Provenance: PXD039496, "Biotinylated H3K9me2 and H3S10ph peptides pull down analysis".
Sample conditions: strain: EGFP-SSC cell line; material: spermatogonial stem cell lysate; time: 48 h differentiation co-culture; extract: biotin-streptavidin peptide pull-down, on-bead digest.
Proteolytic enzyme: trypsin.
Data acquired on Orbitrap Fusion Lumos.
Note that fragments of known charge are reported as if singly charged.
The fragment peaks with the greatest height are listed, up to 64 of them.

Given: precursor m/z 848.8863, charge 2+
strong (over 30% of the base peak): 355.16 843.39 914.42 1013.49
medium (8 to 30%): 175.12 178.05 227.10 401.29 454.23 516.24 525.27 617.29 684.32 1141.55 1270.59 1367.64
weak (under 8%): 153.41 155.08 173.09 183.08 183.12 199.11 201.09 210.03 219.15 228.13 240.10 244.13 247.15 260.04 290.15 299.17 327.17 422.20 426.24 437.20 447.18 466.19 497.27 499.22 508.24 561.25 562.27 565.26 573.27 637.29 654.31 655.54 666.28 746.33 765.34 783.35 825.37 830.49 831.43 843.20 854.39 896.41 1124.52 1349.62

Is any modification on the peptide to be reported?
No, none to report.

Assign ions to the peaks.
y1 +R 175.12, y2 +D 290.15, y4 +PE 516.24, y5 +T 617.29, y6 +E 746.33, y7 +P 843.39, y7^2 422.20, y8 +A 914.42, y9 +V 1013.49, y10 +Q 1141.55, y11 +E 1270.59, y12 +P 1367.64, y12^2 684.32, b2 +EA 201.09, b7 783.35, b8 +A 854.39, y4-NH3 499.22, y8-H2O 896.41, y10-NH3 1124.52, y10-H2O^2 562.27, y12-H2O 1349.62, b2-H2O 183.08, b6-H2O 666.28, b7-H2O 765.34, a2 173.09, internal-TP 199.11, internal-EP 227.10, internal-QV 228.13, internal-QVA 299.17, internal-PEQ 355.16, internal-PEQV 454.23, internal-PEQVA 525.27

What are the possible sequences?
EAEPEQVAPETPEDR - 0.99

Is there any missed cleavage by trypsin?
No site was missed.

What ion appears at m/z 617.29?
The signal at m/z 617.29 corresponds to y5, namely the last 5 residues (TPEDR), charge 1+.

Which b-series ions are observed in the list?
b2, b7 and b8.

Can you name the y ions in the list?
y1, y2, y4, y5, y6, y7, y8, y9, y10, y11 and y12.